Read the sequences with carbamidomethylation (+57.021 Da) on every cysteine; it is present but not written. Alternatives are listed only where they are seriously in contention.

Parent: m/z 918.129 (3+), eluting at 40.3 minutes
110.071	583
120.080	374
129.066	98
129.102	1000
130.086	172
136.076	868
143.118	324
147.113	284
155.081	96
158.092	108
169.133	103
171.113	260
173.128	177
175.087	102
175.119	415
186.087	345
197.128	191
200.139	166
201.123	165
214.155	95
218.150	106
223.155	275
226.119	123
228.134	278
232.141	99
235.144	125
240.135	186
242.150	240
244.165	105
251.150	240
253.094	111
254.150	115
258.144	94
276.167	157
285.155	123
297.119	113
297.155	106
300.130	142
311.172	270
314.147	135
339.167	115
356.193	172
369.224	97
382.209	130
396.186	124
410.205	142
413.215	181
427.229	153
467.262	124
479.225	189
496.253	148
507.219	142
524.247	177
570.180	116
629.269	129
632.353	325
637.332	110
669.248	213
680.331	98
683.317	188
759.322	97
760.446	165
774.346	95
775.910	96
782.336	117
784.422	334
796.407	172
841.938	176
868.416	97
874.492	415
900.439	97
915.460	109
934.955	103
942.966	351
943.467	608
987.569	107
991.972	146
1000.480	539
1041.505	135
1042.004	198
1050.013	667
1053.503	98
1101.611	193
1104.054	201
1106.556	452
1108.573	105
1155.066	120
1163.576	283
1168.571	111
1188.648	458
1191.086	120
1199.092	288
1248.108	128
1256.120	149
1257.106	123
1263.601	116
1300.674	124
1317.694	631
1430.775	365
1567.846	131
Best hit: AGINANLVDSDDHIESNINKGWLTR
Confidence: 99%
Chemical formula: C117H186N36O41 | Explained intensity: 59% | Observed mass: 2751.365 Da | Order not fixed by the main ion series: A1-G2, S10-D11, G21-L23
Peaks accounted for:
1050.013: y18++
1317.694: y11
943.467: y16++ M+1
110.071: Imm-H
1000.480: y17++
1188.648: y10
1106.556: y19++
175.119: y1
874.492: y7
1430.775: y12
942.966: y16++
186.087: internal-NA
784.422: y13++
632.353: y5
143.118: internal-GI-CO
1199.092: y21++
1163.576: y20++
228.134: internal-IN
223.155: internal-HI-CO
171.113: internal-GI
242.150: b3
251.150: internal-HI
1042.004: y18-NH3++ M+1
1101.611: y9
413.215: internal-INAN
524.247: b6-NH3
841.938: y14++
356.193: b4
200.139: internal-IN-CO
760.446: y6
276.167: y2
427.229: b5
1256.120: y22++
991.972: y17-NH3++
300.130: internal-NAN
410.205: b5-NH3
1041.505: y18-NH3++
1567.846: y13
1300.674: y11-NH3
285.155: internal-GIN
1155.066: y20-NH3++
339.167: b4-NH3
253.094: internal-DH
637.332: b7-NH3
158.092: y1-NH3
987.569: y8
129.066: b2
775.910: y13-NH3++
774.346: b15-NH3++
214.155: a3

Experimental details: Organism(s): Prevotella intermedia ATCC 25611 = DSM 20706. Sample conditions: strain: ATCC 25611; medium: brain-heart infusion and tryptic soy broth with hemin, vitamin K and cysteine; time: 24 h growth. Proteolysis: trypsin. Mass spectrometer used: Orbitrap Fusion Lumos.